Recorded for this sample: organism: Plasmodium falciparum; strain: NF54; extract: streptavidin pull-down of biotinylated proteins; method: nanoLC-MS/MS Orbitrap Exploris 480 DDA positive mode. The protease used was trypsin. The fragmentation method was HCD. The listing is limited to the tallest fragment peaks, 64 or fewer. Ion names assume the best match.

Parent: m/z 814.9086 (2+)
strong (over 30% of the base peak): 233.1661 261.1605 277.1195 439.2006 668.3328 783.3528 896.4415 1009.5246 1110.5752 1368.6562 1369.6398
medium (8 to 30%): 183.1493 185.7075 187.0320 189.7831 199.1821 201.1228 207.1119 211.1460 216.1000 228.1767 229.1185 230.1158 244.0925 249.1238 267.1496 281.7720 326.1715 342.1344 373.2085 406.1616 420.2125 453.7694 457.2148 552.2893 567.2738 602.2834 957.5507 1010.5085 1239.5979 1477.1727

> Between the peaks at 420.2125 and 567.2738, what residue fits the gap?
Spacing 147.0613 -> phenylalanine (F), residue mass 147.0684.

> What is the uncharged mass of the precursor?
The value is 1627.803 Da, the product of (m/z − 1.00728) and 2.

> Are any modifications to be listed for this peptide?
No modifications to list.

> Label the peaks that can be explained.
| m/z | ion |
|---|---|
| 201.1228 | internal-ID-CO |
| 229.1185 | internal-ID |
| 233.1661 | a2 |
| 249.1238 | internal-TF |
| 261.1605 | b2 |
| 277.1195 | internal-FE |
| 406.1616 | internal-FEE |
| 420.2125 | y4 |
| 567.2738 | y5 |
| 602.2834 | b5-H2O |
| 668.3328 | y6 |
| 783.3528 | y7 |
| 896.4415 | y8 |
| 1009.5246 | y9 |
| 1110.5752 | y10 |
| 1239.5979 | y11 |
| 1368.6562 | y12 |

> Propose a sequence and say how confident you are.
1. IFEETLIDTFTGDK	near certain

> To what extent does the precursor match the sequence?
Referenced to the computed m/z of 814.9063, the error is +2.8 ppm.

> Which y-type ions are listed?
y4, y5, y6, y7, y8, y9, y10, y11 and y12.

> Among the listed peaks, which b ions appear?
b2.

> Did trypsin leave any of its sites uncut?
Zero missed sites.